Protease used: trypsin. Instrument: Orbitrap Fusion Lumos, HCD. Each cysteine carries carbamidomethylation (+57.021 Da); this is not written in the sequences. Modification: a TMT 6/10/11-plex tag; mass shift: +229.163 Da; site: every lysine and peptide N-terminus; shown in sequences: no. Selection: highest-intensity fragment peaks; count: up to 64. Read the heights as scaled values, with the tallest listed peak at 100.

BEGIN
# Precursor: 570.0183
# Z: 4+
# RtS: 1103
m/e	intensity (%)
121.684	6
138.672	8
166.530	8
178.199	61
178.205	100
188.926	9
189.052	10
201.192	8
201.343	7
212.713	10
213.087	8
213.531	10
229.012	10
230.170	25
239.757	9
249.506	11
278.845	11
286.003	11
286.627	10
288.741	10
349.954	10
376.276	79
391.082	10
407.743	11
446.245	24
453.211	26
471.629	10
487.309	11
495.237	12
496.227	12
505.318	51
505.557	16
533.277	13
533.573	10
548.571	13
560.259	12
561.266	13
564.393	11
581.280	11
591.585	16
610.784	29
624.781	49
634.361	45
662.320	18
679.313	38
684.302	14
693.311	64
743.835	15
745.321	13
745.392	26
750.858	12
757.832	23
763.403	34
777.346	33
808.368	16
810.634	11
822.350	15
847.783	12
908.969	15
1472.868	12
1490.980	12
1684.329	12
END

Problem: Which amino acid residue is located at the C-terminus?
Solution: Lysine (K).

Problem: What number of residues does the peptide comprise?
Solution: 15 residues long.

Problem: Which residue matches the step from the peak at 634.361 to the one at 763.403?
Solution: The peaks are 129.042 apart, matching glutamate (E) with residue mass 129.043.

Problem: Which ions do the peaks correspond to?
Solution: intact tag (230.170), y1 (376.276), b2 (446.245), y2-H2O (487.309), y2 (505.318), b11+++ (505.557), b3 (533.277), b12+++ (548.571), b8++ (560.259), b13+++ (591.585), b9++ (624.781), y3 (634.361), b4 (662.320), b10-H2O++ (684.302), b10++ (693.311), y4-H2O (745.392), y10++ (750.858), b11++ (757.832), y4 (763.403), b5 (777.346), y11++ (808.368), b12++ (822.350)

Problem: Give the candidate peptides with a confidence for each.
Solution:
1) SESEDGEREHEEEEK (very strong, 99%)

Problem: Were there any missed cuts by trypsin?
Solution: Missed cleavages: 1; C-terminal to R8.